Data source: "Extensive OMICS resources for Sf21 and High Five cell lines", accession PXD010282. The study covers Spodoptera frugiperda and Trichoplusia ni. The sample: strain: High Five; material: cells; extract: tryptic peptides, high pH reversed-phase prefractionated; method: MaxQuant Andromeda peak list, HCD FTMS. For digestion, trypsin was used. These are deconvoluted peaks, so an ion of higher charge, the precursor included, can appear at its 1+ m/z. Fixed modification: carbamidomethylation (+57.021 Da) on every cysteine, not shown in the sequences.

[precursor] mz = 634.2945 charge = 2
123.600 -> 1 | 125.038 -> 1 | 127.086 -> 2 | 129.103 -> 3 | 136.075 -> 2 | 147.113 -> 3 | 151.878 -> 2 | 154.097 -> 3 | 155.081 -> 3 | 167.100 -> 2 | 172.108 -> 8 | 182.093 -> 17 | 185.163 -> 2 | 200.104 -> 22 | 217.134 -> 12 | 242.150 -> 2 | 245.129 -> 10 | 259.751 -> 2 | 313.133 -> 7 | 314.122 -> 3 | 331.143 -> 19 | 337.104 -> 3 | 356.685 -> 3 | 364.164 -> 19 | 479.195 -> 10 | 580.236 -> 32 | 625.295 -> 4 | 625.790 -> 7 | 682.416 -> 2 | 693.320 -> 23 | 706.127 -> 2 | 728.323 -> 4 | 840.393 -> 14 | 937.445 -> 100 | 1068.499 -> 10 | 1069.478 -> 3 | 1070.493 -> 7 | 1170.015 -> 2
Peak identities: [(147.113, "y1"), (364.164, "y3"), (479.195, "y4"), (580.236, "y5"), (693.320, "y6"), (840.393, "y7"), (937.445, "y8"), (1068.499, "y9"), (200.104, "b2"), (331.143, "b3"), (129.103, "y1-18"), (182.093, "b2-18"), (313.133, "b3-18"), (314.122, "b3-17"), (172.108, "a2"), (625.295, "parent-18(2+)"), (625.790, "parent-17(2+)"), (217.134, "int PF-28"), (245.129, "int PF")]
Ranking:
1) QAMPFITDGCK (confidence 99%)
Modified residues: only the fixed ones
Chemical formula: C54H86N14O17S2
Monoisotopic mass: 1266.5737 Da
Precursor mass error: +0.6 ppm
Explained intensity: 86%
From protein: Translation initiation factor eIF2B subunit alpha (LOC113492631, A0A7E5VCI0)
Location: 115-125
Protein's organism: Trichoplusia ni
Precursor neutral mass: 1266.574 Da
Residues whose order the peaks leave open: Q1-A2, G9-C10